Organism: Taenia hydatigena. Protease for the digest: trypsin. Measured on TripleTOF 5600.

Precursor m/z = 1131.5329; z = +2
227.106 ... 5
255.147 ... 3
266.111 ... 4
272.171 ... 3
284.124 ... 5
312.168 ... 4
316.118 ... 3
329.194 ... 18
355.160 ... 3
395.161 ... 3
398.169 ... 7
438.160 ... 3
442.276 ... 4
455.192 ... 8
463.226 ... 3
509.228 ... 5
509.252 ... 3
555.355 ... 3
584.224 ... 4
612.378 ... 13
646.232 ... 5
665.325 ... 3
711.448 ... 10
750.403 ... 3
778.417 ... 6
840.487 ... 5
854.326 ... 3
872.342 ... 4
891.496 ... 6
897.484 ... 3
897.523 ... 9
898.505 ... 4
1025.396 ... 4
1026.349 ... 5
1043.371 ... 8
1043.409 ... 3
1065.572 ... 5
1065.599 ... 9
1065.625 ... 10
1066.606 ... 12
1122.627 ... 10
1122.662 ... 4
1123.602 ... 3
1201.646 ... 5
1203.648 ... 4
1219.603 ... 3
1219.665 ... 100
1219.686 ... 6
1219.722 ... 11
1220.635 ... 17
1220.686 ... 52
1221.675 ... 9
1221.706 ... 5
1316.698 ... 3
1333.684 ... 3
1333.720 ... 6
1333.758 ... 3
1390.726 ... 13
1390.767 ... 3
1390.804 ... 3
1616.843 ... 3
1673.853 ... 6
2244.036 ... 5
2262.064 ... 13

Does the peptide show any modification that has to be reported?
No modification to report.

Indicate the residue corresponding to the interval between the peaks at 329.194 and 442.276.
gap=113.082; residue=leucine or isoleucine (L/I); residue mass=113.084

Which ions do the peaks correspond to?
329.19: y3, 612.38: y6, 1390.73: y15, 2262.06: p, 711.45: y7, 1122.63: y12, 1065.60: y11, 897.52: y9, 398.17: int PEGN, 1673.85: y18, 1333.72: y14, 1219.69: y13, 284.12: int EGP, 840.49: y8, 1026.35: b11-17, 646.23: b7, 1201.65: y13-18, 266.11: int EGP-18, 872.34: b9, 312.17: y3-17, 1025.40: b11-18, 442.28: y4, 1316.70: y14-17, 555.36: y5, 272.17: y2, 1043.41: b11, 854.33: b9-18, 1616.84: y17, 355.16: int PAGE, 255.15: y2-17

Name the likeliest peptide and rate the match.
GDTGEEGPEGNPGPAGEVGLIGPR [almost certain, 99%]

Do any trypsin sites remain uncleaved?
Missed cleavages: none.